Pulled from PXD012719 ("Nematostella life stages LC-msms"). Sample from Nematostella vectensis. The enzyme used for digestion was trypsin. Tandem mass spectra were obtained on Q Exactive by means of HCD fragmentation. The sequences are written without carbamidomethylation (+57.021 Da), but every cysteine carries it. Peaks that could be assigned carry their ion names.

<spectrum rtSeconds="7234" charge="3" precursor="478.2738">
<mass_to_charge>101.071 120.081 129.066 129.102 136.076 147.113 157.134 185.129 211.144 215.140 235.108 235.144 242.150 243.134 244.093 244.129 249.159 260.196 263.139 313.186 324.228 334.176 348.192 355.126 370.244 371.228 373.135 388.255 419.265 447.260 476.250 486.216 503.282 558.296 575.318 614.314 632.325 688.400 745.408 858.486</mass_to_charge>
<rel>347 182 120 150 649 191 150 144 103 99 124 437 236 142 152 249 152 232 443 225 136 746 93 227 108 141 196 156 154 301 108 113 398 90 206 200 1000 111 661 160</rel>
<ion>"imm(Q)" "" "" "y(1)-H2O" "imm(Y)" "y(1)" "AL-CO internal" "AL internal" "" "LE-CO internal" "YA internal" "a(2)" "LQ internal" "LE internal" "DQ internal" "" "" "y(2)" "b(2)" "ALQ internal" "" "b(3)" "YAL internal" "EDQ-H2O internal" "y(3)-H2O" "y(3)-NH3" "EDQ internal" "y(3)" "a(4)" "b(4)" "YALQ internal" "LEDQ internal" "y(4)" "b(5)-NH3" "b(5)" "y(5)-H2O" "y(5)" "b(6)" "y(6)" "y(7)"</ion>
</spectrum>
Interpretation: VYALQILEDQLK
Confidence: secure, 99%
PTMs: none | Elemental formula: C66H109N15O20 | Intensity explained: 90% | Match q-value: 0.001 | Cleavage: one end was not made by the enzyme | Order taken from the database: V1-Y2